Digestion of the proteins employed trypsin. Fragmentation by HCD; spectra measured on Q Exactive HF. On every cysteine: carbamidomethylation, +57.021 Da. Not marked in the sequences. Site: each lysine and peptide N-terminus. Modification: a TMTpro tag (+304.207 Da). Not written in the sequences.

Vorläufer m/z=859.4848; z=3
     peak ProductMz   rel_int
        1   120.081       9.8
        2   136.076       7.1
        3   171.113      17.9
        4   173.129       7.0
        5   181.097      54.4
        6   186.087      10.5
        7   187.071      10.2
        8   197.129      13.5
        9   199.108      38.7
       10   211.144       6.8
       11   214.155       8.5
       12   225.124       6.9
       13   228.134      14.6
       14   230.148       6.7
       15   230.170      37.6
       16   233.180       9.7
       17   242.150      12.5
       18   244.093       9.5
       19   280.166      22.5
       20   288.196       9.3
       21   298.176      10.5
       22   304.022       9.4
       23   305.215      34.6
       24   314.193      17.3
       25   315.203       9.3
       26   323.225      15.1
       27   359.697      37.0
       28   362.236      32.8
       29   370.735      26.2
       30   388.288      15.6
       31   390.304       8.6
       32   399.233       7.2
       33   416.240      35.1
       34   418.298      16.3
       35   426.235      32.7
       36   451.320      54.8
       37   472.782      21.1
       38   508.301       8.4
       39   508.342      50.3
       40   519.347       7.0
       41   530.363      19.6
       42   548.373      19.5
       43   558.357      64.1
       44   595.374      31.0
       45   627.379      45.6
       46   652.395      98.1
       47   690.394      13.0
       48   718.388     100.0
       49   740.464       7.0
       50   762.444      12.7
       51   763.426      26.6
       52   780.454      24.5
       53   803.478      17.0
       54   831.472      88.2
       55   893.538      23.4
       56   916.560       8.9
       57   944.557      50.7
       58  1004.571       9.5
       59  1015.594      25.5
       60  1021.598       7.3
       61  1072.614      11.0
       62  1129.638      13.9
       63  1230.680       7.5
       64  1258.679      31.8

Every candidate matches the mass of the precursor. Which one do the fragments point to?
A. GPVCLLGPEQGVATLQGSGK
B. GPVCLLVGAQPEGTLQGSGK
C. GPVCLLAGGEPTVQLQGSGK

Answer: C
How many b and y ions match? 11 for A, 11 for B and 16 for C.

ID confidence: secure, 99%
Fragment matches: y1 451.32, y2 508.34, y3 595.37, y4 652.40, y5 780.45, y6 893.54, y7 1021.60, b1 362.24, b3 558.36, b4 718.39, b5 831.47, b6 944.56, b7 1015.59, b8 1072.61, b9 1129.64, b10 1258.68, y5-H2O 762.44, y5-NH3 763.43, y7-NH3 1004.57, a3 530.36, a4 690.39, a5 803.48, a6 916.56, a10 1230.68, internal PT-CO 171.11, internal PT-H2O 181.10, internal QG 186.09, internal GE 187.07, internal PV 197.13, internal PT 199.11, internal QL-CO 214.16, internal VQ 228.13, internal QL 242.15, internal GGE 244.09, internal PTV-H2O 280.17, internal PTV 298.18, internal PTVQ 426.24, intact tag 305.22